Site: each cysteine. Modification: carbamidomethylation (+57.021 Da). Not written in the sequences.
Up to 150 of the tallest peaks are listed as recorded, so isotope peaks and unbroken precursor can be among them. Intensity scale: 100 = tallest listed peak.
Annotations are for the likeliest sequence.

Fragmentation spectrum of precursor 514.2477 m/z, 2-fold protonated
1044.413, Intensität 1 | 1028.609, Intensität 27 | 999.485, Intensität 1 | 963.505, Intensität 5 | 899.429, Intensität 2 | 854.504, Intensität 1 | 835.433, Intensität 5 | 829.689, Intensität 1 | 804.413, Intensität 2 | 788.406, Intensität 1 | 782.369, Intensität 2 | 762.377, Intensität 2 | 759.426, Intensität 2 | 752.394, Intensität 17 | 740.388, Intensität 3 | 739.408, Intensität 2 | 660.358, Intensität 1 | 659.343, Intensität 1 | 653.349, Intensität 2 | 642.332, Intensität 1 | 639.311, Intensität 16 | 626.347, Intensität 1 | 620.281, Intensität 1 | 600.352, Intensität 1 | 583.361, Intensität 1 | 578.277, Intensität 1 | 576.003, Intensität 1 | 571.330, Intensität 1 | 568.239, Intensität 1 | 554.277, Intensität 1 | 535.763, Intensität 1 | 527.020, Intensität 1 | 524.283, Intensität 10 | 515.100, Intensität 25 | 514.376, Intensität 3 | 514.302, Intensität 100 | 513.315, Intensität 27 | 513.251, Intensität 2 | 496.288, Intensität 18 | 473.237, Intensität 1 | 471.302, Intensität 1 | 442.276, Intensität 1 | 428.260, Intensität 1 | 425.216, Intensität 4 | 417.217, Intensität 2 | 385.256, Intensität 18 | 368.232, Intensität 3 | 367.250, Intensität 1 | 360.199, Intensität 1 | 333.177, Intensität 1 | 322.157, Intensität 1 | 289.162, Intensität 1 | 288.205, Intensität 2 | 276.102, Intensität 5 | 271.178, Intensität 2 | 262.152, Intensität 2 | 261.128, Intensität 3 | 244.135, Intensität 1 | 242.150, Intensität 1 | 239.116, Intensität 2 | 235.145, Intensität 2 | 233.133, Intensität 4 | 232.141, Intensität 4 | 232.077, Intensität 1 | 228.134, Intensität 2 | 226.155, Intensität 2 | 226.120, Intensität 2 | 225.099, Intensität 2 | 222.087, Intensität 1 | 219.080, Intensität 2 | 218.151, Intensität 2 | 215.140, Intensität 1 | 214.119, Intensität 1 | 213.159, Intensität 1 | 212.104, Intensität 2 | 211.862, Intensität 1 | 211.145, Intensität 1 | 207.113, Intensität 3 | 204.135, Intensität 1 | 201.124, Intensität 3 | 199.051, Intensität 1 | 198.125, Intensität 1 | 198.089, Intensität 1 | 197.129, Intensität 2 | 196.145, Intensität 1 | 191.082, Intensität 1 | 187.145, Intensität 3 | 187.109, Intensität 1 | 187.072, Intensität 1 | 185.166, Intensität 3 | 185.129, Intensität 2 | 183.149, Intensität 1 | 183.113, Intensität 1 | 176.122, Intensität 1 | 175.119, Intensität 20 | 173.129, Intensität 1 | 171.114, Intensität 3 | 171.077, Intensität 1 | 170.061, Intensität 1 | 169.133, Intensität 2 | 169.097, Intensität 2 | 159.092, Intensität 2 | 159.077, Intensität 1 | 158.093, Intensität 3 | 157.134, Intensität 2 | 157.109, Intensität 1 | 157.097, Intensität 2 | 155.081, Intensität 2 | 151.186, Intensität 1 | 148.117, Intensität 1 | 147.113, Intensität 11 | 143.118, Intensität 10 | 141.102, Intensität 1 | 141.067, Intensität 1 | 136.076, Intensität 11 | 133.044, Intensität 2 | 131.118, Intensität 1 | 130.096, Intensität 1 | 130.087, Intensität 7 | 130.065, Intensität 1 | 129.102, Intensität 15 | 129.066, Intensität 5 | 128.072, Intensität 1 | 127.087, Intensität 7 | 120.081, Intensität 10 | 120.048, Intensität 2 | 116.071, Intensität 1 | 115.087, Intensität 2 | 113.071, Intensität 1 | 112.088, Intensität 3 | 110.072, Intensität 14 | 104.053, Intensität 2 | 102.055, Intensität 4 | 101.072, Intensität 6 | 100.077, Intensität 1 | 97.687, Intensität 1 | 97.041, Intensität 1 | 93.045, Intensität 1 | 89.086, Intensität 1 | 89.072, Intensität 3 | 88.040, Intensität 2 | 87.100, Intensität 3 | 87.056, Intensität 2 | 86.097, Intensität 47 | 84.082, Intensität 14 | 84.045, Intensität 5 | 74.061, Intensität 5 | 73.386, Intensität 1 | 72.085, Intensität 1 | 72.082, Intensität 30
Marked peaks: [(72.082, "imm. V"), (86.097, "imm. L/I"), (87.100, "imm. L/I+i"), (88.040, "imm. D"), (101.072, "a2"), (104.053, "imm. M"), (112.088, "imm. R-17"), (129.066, "b2"), (136.076, "imm. Y"), (157.109, "y1-18"), (158.093, "y1-17"), (175.119, "y1"), (176.122, "y1+i"), (212.104, "b3-64"), (262.152, "y2"), (276.102, "b3"), (425.216, "y3"), (524.283, "y4"), (639.311, "y5"), (752.394, "y6"), (835.433, "y7-64"), (899.429, "y7")]
Candidates:
* GAM(ox)LDVYSR (prob. 99%)
PTMs: oxidation on M3 | Molecular formula: C43H70N12O15S | Theoretical neutral mass: 1026.4804 Da | Error: +0.4 ppm | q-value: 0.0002 | Source protein: Glyoxylate/hydroxypyruvate reductase A (ghrA, A0ABD0BKE7) | Location: 247-255 | Protein's organism: Enterobacter cloacae | Neutral mass: 1026.481 Da | Stretches of unproven order: G1-A2

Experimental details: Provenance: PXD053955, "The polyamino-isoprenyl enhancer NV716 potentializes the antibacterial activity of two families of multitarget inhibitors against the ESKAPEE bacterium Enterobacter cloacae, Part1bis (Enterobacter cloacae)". Species sampled: Enterobacter cloacae. The sample: strain: ATCC 23355; material: cell lysate; extract: streptavidin enrichment of click-labelled proteins. Digestion of the proteins employed trypsin. Which instrument? Q Exactive Plus. Fragments with a clear isotope pattern were recalculated as singly charged ions.